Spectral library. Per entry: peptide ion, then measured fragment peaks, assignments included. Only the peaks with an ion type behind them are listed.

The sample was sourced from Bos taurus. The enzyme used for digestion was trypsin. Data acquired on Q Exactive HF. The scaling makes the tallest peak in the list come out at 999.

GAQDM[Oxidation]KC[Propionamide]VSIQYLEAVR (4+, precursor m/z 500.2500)
158.092 83 y(1)-NH3+
173.128 158 internal SI-CO
175.119 394 y(1)+
201.087 58 internal EA
201.123 178 internal SI
242.149 62 internal IQ
274.187 80 y(2)+
345.224 395 y(3)+
430.732 65 y(7)-H2O++
456.255 113 y(4)-H2O+
474.267 999 y(4)+
504.212 82 b(9)++
587.352 376 y(5)+
624.785 70 b(11)++
750.411 282 y(6)+
920.385 114 b(8)+
989.412 84 b(9)-H2O+
1007.429 217 b(9)+
Estimated confidence: 99%

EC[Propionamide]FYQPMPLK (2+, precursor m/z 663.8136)
101.071 69 imm Q
102.055 139 a(1)+
120.081 750 imm F
129.102 95 y(1)-H2O+
136.075 187 imm Y
147.112 271 y(1)+
183.149 81 internal PL-CO
211.143 93 internal PL
229.101 68 internal PM
276.101 205 a(2)+
286.085 483 b(2)-H2O+
292.130 126 internal YQ
304.096 253 b(2)+
339.241 92 y(3)-H2O+
357.249 999 y(3)+
433.154 320 b(3)-H2O+
488.286 128 y(4)+
585.341 934 y(5)+
596.213 61 b(4)-H2O+
696.376 300 y(6)-NH3+
876.460 327 y(7)+
1023.532 422 y(8)+
Estimated confidence: 99%

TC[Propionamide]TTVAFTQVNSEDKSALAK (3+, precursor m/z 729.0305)
218.149 335 y(2)+
219.113 96 internal AF
230.114 107 internal TQ
248.106 999 a(2)+
272.159 127 internal TVA
276.101 790 b(2)+
373.207 191 internal TTVA
460.183 161 b(4)-H2O+
489.301 106 y(5)+
617.399 217 y(6)+
695.860 249 y(13)++
769.395 401 y(14)++
795.911 119 y(15)-H2O++
804.913 663 y(15)++
854.451 185 y(16)++
861.464 136 y(8)+
904.967 310 y(17)++
948.497 217 y(9)+
955.497 365 y(18)++
955.997 480 y(18)++ isotope
1042.523 361 y(19)++
1045.521 99 y(10)-NH3+
1062.539 490 y(10)+
1161.605 458 y(11)+
1272.631 140 y(12)-NH3+
1289.677 184 y(12)+
1390.722 240 y(13)+
1537.796 114 y(14)+
Estimated confidence: 99%

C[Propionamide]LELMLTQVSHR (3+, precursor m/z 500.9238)
104.053 312 imm M
110.071 269 imm H
147.058 314 a(1)+
175.119 999 y(1)+
260.141 983 a(2)+
288.135 323 b(2)+
399.210 935 y(3)+
417.180 397 b(3)+
486.253 296 y(8)++
498.278 798 y(4)+
530.264 368 b(4)+
626.340 656 y(5)+
727.386 834 y(6)+
840.470 567 y(7)+
Estimated confidence: 90%